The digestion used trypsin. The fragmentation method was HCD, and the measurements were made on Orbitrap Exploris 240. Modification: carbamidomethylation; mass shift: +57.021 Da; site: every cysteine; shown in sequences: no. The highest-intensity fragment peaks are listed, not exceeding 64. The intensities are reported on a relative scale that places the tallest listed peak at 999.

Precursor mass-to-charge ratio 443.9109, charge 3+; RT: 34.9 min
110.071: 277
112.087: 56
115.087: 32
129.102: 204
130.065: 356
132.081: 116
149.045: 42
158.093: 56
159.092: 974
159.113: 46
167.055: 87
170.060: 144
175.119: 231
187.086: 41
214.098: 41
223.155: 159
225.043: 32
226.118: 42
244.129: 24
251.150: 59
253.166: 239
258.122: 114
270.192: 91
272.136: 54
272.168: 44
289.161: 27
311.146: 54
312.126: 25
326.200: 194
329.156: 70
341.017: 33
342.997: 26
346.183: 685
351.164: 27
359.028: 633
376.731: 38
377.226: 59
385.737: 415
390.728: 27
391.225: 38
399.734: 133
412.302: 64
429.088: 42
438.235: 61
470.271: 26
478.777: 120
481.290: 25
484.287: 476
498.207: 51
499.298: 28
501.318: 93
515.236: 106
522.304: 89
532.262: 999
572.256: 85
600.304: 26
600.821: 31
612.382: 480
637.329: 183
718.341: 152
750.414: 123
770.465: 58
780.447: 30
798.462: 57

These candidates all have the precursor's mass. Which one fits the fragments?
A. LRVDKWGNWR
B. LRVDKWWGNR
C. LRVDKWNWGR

Answer B: LRVDKWWGNR.

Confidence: 0.99
Ions assigned: {"y1": 175.119, "y2": 289.161, "y3": 346.183, "y4": 532.262, "y5": 718.341, "b2": 270.192, "b4": 484.287, "b5": 612.382, "b6": 798.462, "b6^2": 399.734, "y1-17": 158.093, "y2-17": 272.136, "y3-17": 329.156, "y4-17": 515.236, "y4-17^2": 258.122, "y5-17^2": 351.164, "y9-17^2": 600.304, "b2-17": 253.166, "b6-18": 780.447, "b6-18^2": 390.728, "b6-17^2": 391.225, "a6": 770.465, "precursor-17^3": 438.235, "int(DK)": 244.129, "int(RVDK)": 499.298, "R-17 immonium": 112.087, "W immonium": 159.092}